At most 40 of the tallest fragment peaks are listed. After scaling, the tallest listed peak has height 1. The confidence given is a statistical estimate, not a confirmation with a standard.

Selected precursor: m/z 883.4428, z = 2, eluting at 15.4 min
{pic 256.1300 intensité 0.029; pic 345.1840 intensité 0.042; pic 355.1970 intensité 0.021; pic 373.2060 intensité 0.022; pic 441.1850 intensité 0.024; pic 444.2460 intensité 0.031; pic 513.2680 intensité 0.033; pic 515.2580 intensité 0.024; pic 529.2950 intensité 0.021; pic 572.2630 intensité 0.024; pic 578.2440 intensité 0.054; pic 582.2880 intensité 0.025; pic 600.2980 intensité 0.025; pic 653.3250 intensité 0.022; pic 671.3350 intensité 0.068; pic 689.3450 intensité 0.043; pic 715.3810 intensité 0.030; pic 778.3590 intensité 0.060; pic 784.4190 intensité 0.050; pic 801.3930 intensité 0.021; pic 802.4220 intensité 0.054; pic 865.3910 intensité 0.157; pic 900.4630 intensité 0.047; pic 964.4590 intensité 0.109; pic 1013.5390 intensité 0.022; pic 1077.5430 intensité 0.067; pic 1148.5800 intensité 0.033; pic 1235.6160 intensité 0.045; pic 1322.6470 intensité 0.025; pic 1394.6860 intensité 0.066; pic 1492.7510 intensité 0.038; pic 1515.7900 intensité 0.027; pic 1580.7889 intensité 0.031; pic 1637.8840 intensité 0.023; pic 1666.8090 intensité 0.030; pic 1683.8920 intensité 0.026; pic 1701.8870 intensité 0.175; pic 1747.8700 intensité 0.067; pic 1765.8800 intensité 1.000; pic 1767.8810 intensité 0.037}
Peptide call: VSSVASSALVSSLHM(ox)M(ox)K
Estimated probability: 0.99
Theoretical neutral mass: 1764.8750 Da; Error: -2.2 ppm; Explained intensity: 78%; Protein: Coatomer subunit gamma-2 (Copg2, Q9QXK3); Location: 152-168; Species: Mus musculus
Labelled peaks:
y3 +M(ox)M(ox)K: 441.1850
y4 +H: 578.2440
y6 +SL: 778.3590
y7 +S: 865.3910
y8 +V: 964.4590
y9 +L: 1077.5430
y10 +A: 1148.5800
y11 +S: 1235.6160
y12 +S: 1322.6470
y14 +VA: 1492.7510
y16 +SS: 1666.8090
b4: 373.2060
b5 +A: 444.2460
b8 +SSA: 689.3450
b9 +L: 802.4220
y8-CH4SO: 900.4630
y9-CH4SO: 1013.5390
y15-CH4SO: 1515.7900
b3-H2O: 256.1300
b4-H2O: 355.1970
b6-H2O: 513.2680
b7-H2O: 600.2980
b8-H2O: 671.3350
b9-H2O: 784.4190
b16-H2O(2+): 801.3930
prec: 1765.8800

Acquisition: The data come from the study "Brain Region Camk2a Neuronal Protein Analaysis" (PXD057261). Biological source: Mus musculus. Conditions of this sample: extract: BONCAT-labelled protein enrichment (DBCO beads). Digestion of the proteins employed trypsin. Which instrument? timsTOF Pro.